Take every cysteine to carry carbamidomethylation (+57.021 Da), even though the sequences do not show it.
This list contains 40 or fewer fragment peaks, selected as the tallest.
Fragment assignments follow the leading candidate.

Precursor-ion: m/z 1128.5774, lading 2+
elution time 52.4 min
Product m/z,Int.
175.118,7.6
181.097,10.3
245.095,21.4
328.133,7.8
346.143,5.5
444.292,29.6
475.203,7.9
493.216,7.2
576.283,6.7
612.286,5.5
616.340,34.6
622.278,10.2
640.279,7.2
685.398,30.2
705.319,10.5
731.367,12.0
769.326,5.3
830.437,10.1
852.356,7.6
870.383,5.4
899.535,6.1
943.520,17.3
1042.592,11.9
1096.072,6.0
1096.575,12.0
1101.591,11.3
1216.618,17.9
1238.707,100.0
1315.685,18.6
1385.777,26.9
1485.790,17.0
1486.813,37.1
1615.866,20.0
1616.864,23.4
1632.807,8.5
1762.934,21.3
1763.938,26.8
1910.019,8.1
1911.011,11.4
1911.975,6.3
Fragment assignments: 175.118 = y1, 181.097 = b2-64, 245.095 = b2, 328.133 = b3-18, 346.143 = b3, 444.292 = y4, 475.203 = b4-18, 493.216 = b4, 576.283 = b5-64, 612.286 = a5, 616.340 = y6, 640.279 = b5, 705.319 = b6-64, 731.367 = y7, 769.326 = b6, 830.437 = y8, 852.356 = b7-18, 943.520 = y9, 1042.592 = y10, 1096.072 = parent-64^2+, 1096.575 = parent-64^2+ M+1, 1238.707 = y12, 1385.777 = y13, 1486.813 = y14, 1615.866 = y15, 1616.864 = y15 M+1, 1762.934 = y16, 1763.938 = y16 M+1, 1910.019 = y17, 1911.011 = y17 M+1
Proposed sequence: M(ox)PTFFETFPVVLVDGDGIVR picked at isotope +1 (prob. 0.90)
Mods: oxidation on M1; Calculated mass: 2254.1344 Da

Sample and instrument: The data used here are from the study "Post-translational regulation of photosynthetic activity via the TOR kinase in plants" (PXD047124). The sample under study is from Nicotiana benthamiana. Sample conditions: material: leaf; treatment: biotin labelling; time: 2 h; extract: streptavidin enrichment of biotinylated proteins. The sample was digested using trypsin. The measurements used Q Exactive as the mass spectrometer and HCD for fragmentation.